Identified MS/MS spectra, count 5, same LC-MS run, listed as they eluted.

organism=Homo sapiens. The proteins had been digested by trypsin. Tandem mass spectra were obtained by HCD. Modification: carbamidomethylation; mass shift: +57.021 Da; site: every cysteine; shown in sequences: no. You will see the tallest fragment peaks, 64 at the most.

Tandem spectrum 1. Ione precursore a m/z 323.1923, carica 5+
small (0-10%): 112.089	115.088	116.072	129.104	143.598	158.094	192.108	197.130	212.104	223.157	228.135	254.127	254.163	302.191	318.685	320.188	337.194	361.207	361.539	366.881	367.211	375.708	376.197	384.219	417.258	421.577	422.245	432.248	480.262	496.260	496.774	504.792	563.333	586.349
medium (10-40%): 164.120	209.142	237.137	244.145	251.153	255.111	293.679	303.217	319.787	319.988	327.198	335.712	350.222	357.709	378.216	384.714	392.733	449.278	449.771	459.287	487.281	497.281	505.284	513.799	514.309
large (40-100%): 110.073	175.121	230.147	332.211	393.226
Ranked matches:
1) HVLHVQLN(+0.98)RPNKR: good, 95%
Observed mass: 1610.925 Da
Assignments: {"110.07": "immonium H", "332.21": "b3-H2O", "175.12": "y1", "393.23": "y6 2+", "487.28": "b4", "237.14": "b2", "335.71": "y5 2+", "209.14": "a2", "350.22": "b3", "244.15": "b4 2+", "514.31": "y4", "505.28": "y8-NH3 2+", "357.71": "b6 2+", "384.71": "y6-NH3 2+", "327.20": "y5-NH3 2+", "449.77": "y7 2+", "513.80": "y8 2+", "319.79": "prec-NH3 5+", "319.99": "prec-NH3 5+ iso1", "459.29": "a4", "293.68": "b5 2+", "303.22": "y2", "251.15": "int LH", "223.16": "int LH-CO", "366.88": "b9 3+", "563.33": "y9 2+", "143.60": "y2-NH3 2+", "112.09": "immonium R-NH3", "586.35": "b5", "212.10": "int PN", "417.26": "y3", "158.09": "y1-NH3", "421.58": "y10 3+", "320.19": "prec-NH3 5+ iso2", "254.16": "int RP", "228.14": "int VQ"}

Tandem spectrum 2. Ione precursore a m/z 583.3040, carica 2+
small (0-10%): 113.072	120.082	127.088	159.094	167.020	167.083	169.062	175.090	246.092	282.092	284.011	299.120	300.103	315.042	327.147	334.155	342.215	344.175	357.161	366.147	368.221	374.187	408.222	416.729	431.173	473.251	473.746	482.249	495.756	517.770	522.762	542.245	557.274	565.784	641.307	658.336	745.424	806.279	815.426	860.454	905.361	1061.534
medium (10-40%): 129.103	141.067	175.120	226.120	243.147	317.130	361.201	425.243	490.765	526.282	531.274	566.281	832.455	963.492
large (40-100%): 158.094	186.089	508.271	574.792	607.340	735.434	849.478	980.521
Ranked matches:
1) NAMNKVFWR: firm, 99%
Observed mass: 1164.593 Da
Assignments: {"849.48": "y6", "607.34": "y4", "508.27": "y3", "158.09": "a2", "980.52": "y7", "186.09": "b2", "735.43": "y5", "574.79": "prec-NH3 2+", "526.28": "y8 2+", "317.13": "b3", "175.12": "y1", "490.77": "y7 2+", "361.20": "y2", "832.46": "y6-NH3", "243.15": "int NK", "425.24": "y6 2+", "963.49": "y7-NH3", "246.09": "int MN", "482.25": "y7-NH3 2+", "344.18": "y2-NH3", "658.34": "b6", "159.09": "immonium W", "300.10": "b3-NH3", "342.22": "int NKV", "641.31": "b6-NH3", "517.77": "y8-NH3 2+", "368.22": "y5 2+", "416.73": "y6-NH3 2+", "169.06": "b2-NH3", "542.25": "b5-NH3", "431.17": "b4", "334.16": "int FW", "299.12": "b3-H2O", "120.08": "immonium F", "374.19": "int MNK"}

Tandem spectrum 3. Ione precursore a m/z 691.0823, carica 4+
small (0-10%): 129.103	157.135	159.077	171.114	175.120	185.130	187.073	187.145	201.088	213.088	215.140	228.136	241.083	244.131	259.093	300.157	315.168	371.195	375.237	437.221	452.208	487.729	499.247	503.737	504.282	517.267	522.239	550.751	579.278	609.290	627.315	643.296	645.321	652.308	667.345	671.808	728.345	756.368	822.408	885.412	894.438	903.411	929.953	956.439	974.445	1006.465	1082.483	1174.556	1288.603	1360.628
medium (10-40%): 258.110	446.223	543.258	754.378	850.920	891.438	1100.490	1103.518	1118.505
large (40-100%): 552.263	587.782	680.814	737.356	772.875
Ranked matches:
1) LTGSSAQEEASGVALGEAPDHSYESLR: firm, 99%
Observed mass: 2760.300 Da
Assignments: {"680.81": "y12 2+", "552.26": "y9 2+", "737.36": "y13 2+", "772.88": "y14 2+", "587.78": "y10 2+", "1103.52": "y9", "754.38": "y6", "1118.51": "b12", "891.44": "y7", "446.22": "b5", "1100.49": "b12-H2O", "543.26": "y9-H2O 2+", "258.11": "int QE", "850.92": "y16 2+", "187.07": "int GE", "894.44": "y17 2+", "903.41": "b9", "667.35": "y5", "643.30": "y11-H2O 2+", "1360.63": "y12", "1174.56": "y10", "652.31": "y11 2+", "157.14": "int AL-CO", "375.24": "y3", "645.32": "b7", "1006.47": "y8", "215.14": "b2", "187.15": "a2", "371.20": "int ALGE", "175.12": "y1", "671.81": "y12-H2O 2+", "929.95": "y18 2+", "822.41": "y15 2+", "315.17": "int ASGV", "185.13": "int AL", "241.08": "int EE-H2O", "244.13": "y4-NH3 2+", "300.16": "int LGE", "171.11": "int VA", "974.45": "b10", "956.44": "b10-H2O", "228.14": "int GVA", "728.35": "y13-H2O 2+", "259.09": "int EE", "159.08": "int TG", "517.27": "b6", "1288.60": "b14", "201.09": "int EA", "213.09": "int PD", "503.74": "y8 2+", "627.32": "b7-H2O", "437.22": "y7-H2O 2+", "504.28": "y4"}

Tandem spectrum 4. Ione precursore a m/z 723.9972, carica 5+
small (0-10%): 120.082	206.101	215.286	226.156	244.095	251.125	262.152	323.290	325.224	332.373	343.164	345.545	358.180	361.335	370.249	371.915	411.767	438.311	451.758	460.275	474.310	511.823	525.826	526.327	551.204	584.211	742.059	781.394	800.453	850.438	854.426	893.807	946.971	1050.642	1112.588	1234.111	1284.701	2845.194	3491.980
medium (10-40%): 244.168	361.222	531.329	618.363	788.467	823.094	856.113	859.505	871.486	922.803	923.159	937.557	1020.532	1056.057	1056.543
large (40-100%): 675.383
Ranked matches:
1) LPKVIGNQSLVNELAFTARKMMADEALGSGLVSR: firm, 99%
Observed mass: 3614.950 Da
Assignments: {"675.38": "y7", "856.11": "y24 3+", "618.36": "y6", "788.47": "y8", "1020.53": "y19 2+", "531.33": "y5", "823.09": "y23 3+", "361.22": "y3", "1056.06": "y20 2+", "937.56": "b9", "859.51": "y9", "244.10": "int NE", "438.31": "b4", "893.81": "y25 3+", "262.15": "y2", "474.31": "y4", "1112.59": "y21 2+", "1050.64": "b10", "120.08": "immonium F", "742.06": "y21 3+", "226.16": "int PK", "460.28": "b9-H2O 2+", "526.33": "b10 2+ iso1", "525.83": "b10 2+", "325.22": "int PKV", "343.16": "int VNE"}

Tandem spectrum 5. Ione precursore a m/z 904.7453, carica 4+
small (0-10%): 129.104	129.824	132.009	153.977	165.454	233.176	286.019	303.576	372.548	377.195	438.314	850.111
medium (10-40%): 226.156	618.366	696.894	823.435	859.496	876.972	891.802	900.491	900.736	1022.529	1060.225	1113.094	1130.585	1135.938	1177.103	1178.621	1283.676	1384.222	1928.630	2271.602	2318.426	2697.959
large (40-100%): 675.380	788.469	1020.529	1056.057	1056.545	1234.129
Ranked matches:
1) LPKVIGNQSLVNELAFTARKMMADEALGSGLVSR: good, 90%
Observed mass: 3614.952 Da
Assignments: {"675.38": "y7", "1056.06": "y20 2+", "1020.53": "y19 2+", "1234.13": "y23 2+", "788.47": "y8", "1060.23": "y30 3+", "900.74": "prec-NH3 4+ iso1", "1283.68": "y24 2+", "1177.10": "y22 2+", "226.16": "int PK", "1022.53": "y29 3+", "618.37": "y6", "859.50": "y9", "1135.94": "y32 3+", "696.89": "b13 2+", "900.49": "prec-NH3 4+", "438.31": "b4"}